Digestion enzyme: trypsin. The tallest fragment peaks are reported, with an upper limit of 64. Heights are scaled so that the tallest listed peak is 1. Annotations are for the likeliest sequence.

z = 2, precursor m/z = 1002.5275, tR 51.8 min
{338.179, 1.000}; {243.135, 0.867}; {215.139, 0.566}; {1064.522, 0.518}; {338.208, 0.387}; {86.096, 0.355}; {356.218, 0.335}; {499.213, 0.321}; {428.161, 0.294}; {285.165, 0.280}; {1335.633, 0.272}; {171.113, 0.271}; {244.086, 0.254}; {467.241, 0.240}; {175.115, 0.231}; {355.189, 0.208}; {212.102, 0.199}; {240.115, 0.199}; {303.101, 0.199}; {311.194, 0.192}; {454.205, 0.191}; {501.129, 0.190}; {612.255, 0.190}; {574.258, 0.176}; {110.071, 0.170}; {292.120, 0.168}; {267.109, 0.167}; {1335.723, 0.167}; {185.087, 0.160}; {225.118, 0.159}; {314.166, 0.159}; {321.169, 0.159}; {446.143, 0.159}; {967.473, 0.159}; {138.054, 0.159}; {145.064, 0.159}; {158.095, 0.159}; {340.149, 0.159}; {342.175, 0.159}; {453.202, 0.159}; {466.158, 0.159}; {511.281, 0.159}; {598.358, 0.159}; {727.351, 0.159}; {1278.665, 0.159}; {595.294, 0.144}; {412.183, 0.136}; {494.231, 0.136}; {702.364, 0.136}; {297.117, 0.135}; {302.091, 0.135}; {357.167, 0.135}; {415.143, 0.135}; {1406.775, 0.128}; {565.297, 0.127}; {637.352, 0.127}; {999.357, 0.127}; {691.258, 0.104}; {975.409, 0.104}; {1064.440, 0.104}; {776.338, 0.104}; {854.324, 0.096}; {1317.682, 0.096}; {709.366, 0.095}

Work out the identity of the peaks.
86.096: immonium L/I; 158.095: y1-NH3+; 175.115: y1+; 215.139: a2+; 225.118: b2-H2O+; 243.135: b2+; 338.179: y2+; 338.208: b3-H2O+; 356.218: b3+; 453.202: y3+; 467.241: b4-H2O+; 499.213: int PSNEA; 598.358: b5+; 637.352: y5+; 967.473: y8+; 1064.522: y9+; 1278.665: y11+; 1317.682: y12-H2O+; 1335.633: y12+

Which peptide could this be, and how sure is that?
ELLELAGTLPSNEAIDYR
Certainty: 99%
Alternatives: n/a

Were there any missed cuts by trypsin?
None.

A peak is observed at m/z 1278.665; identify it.
m/z 1278.665 represents y11+, namely the last 11 residues (TLPSNEAIDYR), charge 1+.